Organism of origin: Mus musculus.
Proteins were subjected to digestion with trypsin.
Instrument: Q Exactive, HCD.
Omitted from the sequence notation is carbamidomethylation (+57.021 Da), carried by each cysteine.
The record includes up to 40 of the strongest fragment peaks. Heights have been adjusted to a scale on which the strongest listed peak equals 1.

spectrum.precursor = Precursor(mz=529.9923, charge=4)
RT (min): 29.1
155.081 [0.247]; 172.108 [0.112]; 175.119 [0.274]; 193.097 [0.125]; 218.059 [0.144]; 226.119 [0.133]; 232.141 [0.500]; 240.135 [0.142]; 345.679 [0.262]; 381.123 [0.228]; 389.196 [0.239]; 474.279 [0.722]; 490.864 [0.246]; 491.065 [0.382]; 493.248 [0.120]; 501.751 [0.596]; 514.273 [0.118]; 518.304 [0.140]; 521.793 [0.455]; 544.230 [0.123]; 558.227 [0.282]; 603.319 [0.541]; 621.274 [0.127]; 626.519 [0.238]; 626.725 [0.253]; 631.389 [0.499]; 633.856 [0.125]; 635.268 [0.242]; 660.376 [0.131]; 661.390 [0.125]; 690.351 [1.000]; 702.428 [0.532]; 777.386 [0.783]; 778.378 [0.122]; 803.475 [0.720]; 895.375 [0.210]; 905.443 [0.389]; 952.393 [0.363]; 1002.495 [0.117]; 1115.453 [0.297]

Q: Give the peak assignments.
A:
y1: 175.119
y2: 232.141
y3: 474.279
y4: 603.319
y5: 690.351
y5^2: 345.679
y6: 777.386
y6^2: 389.196
y8: 905.443
y9: 1002.495
y9^2: 501.751
b3: 381.123
b11: 1115.453
b11^2: 558.227
b13^2: 635.268
a2: 193.097
internal GP: 155.081
internal GC: 218.059
internal PGA: 226.119

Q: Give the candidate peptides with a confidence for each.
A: YGCEGPSHGGLPGASSEK(+114.04)GR [0.99]

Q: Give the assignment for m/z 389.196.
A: The identity of the m/z 389.196 peak is y6^2: the last 6 residues (SSEKGR), charge 2+.